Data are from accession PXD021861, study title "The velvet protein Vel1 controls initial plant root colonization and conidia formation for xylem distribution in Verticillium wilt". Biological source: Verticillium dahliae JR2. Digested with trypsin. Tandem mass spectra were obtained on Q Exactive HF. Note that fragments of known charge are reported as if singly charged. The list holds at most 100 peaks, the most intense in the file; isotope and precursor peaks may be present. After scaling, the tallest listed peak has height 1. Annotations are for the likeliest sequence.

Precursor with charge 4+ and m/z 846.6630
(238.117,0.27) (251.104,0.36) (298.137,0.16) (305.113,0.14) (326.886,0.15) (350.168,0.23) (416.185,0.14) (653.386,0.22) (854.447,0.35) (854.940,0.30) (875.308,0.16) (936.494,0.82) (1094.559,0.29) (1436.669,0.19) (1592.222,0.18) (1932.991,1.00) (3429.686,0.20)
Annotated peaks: 653.386 is y5 | 936.494 is y8 | 854.447 is y15(2+) | 1932.991 is y17 | 1094.559 is y20(2+) | 251.104 is b2 | 350.168 is b3
Plausible peptides:
1. SYVSEAQTLGC[Carbamidomethyl]PSAPQPAIEVFDAPDRPQPR (prob. 0.60)
2. none of these (prob. 0.40)
Precursor neutral mass: 3382.623 Da